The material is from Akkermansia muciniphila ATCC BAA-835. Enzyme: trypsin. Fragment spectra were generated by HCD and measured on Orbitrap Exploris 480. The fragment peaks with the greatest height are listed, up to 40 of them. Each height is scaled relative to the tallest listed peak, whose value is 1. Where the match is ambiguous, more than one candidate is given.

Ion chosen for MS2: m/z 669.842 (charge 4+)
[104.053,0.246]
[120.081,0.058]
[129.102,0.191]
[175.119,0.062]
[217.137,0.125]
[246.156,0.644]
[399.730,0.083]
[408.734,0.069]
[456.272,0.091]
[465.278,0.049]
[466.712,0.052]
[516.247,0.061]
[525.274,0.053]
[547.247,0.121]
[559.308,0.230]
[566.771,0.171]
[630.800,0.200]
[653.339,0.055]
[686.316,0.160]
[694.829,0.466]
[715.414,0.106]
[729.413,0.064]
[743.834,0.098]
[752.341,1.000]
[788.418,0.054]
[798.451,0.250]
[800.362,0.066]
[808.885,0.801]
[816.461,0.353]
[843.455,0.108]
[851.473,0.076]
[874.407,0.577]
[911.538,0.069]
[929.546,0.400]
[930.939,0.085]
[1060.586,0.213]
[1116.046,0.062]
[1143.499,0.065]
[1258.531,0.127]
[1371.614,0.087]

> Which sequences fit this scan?
- IGFKPTATLMIDQQTVNRDGEDAR | 0.99

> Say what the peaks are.
175.119 [y1 +R]; 246.156 [y2 +A]; 547.247 [y5 +GED]; 466.712 [y8^2+ +NRD]; 516.247 [y9^2+ +V]; 566.771 [y10^2+ +T]; 630.800 [y11^2+ +Q]; 694.829 [y12^2+ +Q]; 752.341 [y13^2+ +D]; 808.885 [y14^2+ +I]; 874.407 [y15^2+ +M]; 930.939 [y16^2+ +L]; 1116.046 [y20^2+]; 715.414 [b7]; 816.461 [b8 +T]; 408.734 [b8^2+]; 929.546 [b9 +L]; 465.278 [b9^2+]; 1060.586 [b10 +M]; 800.362 [y7-H2O]; 1371.614 [y12-NH3]; 686.316 [y12-NH3^2+]; 743.834 [y13-NH3^2+]; 798.451 [b8-H2O]; 399.730 [b8-H2O^2+]; 911.538 [b9-H2O]; 456.272 [b9-H2O^2+]; 104.053 [Imm-M]; 120.081 [Imm-F]
Probable second peptide in the scan: AGVRPGDVVESVNGIPLDSK [z=3] - 559.308 [y5]; 653.339 [b7]; 729.413 [y7]; 843.455 [y8]; 851.473 [b9]